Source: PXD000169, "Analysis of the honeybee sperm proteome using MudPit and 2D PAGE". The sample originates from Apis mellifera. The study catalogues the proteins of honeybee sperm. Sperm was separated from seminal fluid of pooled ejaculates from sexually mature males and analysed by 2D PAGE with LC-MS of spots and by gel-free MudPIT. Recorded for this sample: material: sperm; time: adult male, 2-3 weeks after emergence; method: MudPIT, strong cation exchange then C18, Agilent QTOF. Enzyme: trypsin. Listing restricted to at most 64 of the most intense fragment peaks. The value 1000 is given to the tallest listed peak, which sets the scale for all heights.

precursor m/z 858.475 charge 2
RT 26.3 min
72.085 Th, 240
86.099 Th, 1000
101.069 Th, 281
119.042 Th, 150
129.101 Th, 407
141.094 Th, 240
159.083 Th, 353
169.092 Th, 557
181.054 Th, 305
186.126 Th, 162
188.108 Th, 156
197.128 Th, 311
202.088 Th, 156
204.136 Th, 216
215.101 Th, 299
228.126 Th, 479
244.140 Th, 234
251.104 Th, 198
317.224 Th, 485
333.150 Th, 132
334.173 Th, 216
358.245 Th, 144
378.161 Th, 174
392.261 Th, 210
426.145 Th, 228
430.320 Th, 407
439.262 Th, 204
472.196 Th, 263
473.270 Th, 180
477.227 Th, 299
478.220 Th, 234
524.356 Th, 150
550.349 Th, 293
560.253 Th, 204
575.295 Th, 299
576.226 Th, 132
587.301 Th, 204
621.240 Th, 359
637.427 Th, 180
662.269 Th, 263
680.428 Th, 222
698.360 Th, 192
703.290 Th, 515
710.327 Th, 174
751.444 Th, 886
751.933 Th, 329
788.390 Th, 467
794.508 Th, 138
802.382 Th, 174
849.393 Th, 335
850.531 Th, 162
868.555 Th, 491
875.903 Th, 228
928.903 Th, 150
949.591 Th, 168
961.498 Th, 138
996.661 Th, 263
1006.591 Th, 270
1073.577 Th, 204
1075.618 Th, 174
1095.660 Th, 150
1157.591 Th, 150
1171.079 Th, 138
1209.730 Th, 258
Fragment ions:
- y2 +GK, 204.136
- y3 +L, 317.224
- y4 +L, 430.320
- y8, 868.555
- y9 +K, 996.661
- y11 +NV, 1209.730
- y13^2 +YE, 751.444
- b2 +VD, 215.101
- b3 +Y, 378.161
- b5 +EN, 621.240
- b10^2, 587.301
- y1-H2O, 129.101
- y2-H2O, 186.126
- y8-H2O, 850.531
- b6-NH3, 703.290
- int PDIL, 439.262
- imm. L/I, 86.099
- y13^2 isotope, 751.933
Ranked matches:
1. VDYENVKPDILLLGK: very likely
Mods: none | Elemental formula: C79H130N18O24 | Theoretical neutral mass: 1714.9505 Da | Intensity explained: 39% | Protein: Ornithine aminotransferase, mitochondrial (410582, A0A7M7IW91) | Species: Apis mellifera